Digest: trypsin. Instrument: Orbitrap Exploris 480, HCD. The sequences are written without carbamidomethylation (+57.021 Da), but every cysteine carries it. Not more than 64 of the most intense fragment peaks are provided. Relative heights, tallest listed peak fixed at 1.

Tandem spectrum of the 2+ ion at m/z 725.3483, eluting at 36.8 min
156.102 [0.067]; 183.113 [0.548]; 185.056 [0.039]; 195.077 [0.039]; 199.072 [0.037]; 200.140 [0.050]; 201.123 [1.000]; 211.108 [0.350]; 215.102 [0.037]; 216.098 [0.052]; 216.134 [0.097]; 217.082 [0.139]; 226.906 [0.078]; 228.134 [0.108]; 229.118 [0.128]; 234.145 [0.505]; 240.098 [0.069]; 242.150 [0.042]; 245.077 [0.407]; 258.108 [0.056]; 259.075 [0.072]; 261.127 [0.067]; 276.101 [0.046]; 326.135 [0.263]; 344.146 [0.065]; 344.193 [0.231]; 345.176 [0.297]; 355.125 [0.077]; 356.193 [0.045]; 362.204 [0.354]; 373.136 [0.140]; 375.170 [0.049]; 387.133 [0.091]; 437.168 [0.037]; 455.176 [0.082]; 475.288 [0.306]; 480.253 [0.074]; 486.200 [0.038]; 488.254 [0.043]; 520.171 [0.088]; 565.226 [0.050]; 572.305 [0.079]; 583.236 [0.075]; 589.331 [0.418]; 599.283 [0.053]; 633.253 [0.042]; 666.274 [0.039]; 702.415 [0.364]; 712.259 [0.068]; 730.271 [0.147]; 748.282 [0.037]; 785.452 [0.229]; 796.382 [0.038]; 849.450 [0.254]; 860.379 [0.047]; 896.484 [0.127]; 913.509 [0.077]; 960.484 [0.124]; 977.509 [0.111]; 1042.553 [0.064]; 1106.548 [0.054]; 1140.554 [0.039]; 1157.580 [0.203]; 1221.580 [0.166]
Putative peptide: EVDEQM[+31.9898]LAIQNK
Confidence in the match: 40%
Not ruled out: none in contention
Observed mass: 1448.682 Da
Fragment ions: 201.123 a2, 211.108 b2-H2O, 229.118 b2, 326.135 b3-H2O, 344.146 b3, 355.125 int. DEQ-H2O, 356.193 int. IQN, 373.136 int. DEQ, 455.176 b4-H2O, 583.236 b5-H2O, 849.450 y7, 960.484 y8-NH3, 977.509 y8, 1106.548 y9, 1221.580 y10